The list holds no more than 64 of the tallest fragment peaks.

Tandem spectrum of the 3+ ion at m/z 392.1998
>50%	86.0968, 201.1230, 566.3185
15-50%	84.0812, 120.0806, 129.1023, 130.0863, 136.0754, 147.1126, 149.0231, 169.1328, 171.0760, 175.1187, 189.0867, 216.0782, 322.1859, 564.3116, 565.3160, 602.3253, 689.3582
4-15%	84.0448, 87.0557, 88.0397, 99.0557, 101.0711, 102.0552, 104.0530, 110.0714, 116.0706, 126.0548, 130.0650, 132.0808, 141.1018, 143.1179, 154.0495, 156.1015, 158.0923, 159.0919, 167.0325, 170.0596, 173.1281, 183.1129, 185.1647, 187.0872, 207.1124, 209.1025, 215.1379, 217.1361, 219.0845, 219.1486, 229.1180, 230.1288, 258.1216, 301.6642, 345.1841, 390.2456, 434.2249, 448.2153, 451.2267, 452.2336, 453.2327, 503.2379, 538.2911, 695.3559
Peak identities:
mz,ion
175.1187,y1
390.2456,y3
602.3253,y5
301.6642,y5++
689.3582,y6
345.1841,y6++
229.1180,b2
158.0923,y1-NH3
88.0397,a1
201.1230,a2
84.0812,imm. K-NH3
86.0968,imm. L/I
159.0919,imm. W
Candidates, best first:
#1 DIAWSPDSKR | 95%
Mods: none; Calculated monoisotopic mass: 1173.5778 Da; Share of listed intensity explained: 34%; Bond coverage: 5 of 9; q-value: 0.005

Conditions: The protein sample was treated with trypsin for digestion. Spectra from Q Exactive HF-X, fragmentation method HCD.